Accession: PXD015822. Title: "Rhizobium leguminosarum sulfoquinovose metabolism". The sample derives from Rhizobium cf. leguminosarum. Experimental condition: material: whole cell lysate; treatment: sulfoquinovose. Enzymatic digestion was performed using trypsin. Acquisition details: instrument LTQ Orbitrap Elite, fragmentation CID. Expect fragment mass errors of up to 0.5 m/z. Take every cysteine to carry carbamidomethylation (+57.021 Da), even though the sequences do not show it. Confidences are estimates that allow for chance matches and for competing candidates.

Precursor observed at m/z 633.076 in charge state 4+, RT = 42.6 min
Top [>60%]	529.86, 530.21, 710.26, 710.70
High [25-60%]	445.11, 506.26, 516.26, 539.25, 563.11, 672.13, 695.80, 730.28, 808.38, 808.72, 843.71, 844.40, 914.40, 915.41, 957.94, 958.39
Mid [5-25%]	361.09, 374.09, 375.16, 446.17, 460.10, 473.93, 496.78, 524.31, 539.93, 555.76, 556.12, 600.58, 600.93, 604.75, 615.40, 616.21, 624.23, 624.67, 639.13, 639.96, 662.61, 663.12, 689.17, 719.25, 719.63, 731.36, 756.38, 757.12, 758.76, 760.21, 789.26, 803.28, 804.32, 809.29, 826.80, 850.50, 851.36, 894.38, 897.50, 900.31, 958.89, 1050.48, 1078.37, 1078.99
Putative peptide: VYAGSNHPHEAQQPVALDVAALNK
Certainty: 99%
Lower-ranked matches: none close
Modified residues: none
Monoisotopic mass: 2528.2772 Da
Bond coverage: 9 of 23
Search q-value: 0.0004
Neutral mass: 2528.275 Da
Stretches of unproven order: V1-Q13, L22-K24
Annotation: b13^2 710.26, y9 914.40, b16^3 563.11, b15^3 539.25, b16^2 844.40, b18^2 957.94, b20^3 695.80, y5 516.26, y7 730.28, y4 445.11, b15^2 808.72, b19^3 672.13, b14^3 506.26, y9 iso1 915.41, y6 615.40, y14^2 or b21^3 719.63, b18^3 639.13, y6 iso1 616.21, y7 iso1 731.36, y3 374.09, y11^2 555.76, b21^2 1078.99, y9-NH3 897.50, y4 iso1 446.17, b5-H2O 460.10, b14^2 758.76, b17^2 900.31